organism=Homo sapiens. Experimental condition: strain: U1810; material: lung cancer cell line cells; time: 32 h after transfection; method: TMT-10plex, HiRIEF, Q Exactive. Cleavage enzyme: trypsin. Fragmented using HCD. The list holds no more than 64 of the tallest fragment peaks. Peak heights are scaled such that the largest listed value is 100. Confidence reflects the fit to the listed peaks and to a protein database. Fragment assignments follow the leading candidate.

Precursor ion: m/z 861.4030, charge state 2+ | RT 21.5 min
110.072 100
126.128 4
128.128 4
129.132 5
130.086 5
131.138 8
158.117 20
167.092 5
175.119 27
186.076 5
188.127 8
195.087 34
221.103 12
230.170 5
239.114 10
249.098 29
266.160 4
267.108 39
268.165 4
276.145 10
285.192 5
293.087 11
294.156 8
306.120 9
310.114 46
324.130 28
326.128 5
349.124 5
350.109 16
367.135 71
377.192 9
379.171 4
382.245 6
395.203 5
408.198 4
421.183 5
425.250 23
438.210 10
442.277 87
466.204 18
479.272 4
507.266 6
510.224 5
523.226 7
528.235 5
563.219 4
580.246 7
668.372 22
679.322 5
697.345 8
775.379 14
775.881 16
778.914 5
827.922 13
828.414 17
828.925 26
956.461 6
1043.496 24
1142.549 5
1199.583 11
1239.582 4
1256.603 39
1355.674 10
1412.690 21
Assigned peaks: 110.072 [imm(H)], 167.092 [internal HG-CO], 175.119 [y1], 195.087 [internal HG], 268.165 [internal PGL], 294.156 [internal HGV], 310.114 [b2], 349.124 [b3-H2O], 367.135 [b3], 425.250 [y4-NH3], 438.210 [a4], 442.277 [y4], 466.204 [b4], 523.226 [b5], 580.246 [b6], 668.372 [y6], 775.379 [y15^2], 775.881 [y15^2 M+1], 956.461 [y8], 1043.496 [y9], 1199.583 [y11], 1239.582 [y12-NH3], 1256.603 [y12], 1355.674 [y13], 1412.690 [y14]
Assignment: [Carbamyl]-EHGVGGVSQC[Carbamidomethyl]PEPGLR, probability 99%
Monoisotopic mass: 1720.7951 Da
Error: -2.1 ppm
Bonds covered: 11 of 15
Source protein: 182 kDa tankyrase-1-binding protein (TNKS1BP1, Q9C0C2)
Neutral mass: 1720.791 Da
Residues the ladder does not order: Q9-C10, P11-E12, P13-L15